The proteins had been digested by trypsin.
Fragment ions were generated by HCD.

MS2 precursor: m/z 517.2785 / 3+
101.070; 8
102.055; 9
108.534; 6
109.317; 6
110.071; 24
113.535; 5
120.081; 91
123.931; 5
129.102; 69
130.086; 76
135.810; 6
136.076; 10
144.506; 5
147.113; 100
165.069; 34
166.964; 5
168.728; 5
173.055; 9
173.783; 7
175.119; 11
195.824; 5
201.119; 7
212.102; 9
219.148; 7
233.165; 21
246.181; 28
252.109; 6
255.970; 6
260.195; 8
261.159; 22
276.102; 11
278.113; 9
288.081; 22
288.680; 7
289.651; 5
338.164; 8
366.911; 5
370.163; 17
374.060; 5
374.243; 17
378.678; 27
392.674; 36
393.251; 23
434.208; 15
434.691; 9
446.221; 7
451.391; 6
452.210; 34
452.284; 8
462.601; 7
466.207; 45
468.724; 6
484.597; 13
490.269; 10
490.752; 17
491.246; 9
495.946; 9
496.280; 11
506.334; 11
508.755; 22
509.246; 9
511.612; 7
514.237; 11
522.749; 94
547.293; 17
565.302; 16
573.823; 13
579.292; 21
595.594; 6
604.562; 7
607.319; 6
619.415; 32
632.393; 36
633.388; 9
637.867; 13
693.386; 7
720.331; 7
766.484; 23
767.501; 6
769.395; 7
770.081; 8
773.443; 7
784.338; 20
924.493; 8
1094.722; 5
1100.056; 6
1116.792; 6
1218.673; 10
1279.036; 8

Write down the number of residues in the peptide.
It contains 12 residues.

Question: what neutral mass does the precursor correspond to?
1548.814 Da. Working: subtract the proton mass 1.00728 from the m/z, then multiply by 3.

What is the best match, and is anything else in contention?
1) M(ox)QKENHFLIFVK, 0.99

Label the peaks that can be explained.
y1 147.113
b8^2+ 522.749
imm(F) 120.081
y1-NH3 130.086
y1-H2O 129.102
b7^2+ 466.207
b6^2+ 392.674
y5 619.415
y2 246.181
imm(H) 110.071
y3 393.251
y6 766.484
internal FL 261.159
internal FL-CO 233.165
b9^2+ 579.292
b6 784.338
internal FLI 374.243
y9-NH3^2+ 565.302
y9^2+ 573.823
y10^2+ 637.867
precursor-CH4SO^3+ isotope 496.280
b8-NH3^2+ 514.237
b2 276.102
y4 506.334
b2-CH4SO 212.102
imm(E) 102.055
precursor-CH4SO^3+ 495.946
internal KENH 509.246
imm(Q) 101.070
y11-NH3^2+ 693.386
internal NH 252.109

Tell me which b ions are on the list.
b2, b6, b7, b8 and b9.

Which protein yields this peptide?
Schlafen family member 5 (SLFN5, Q08AF3), residues 89 to 100.

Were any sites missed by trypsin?
Yes, 1; the enzyme did not cut after K3.

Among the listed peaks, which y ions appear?
y1, y2, y3, y4, y5, y6, y9 and y10.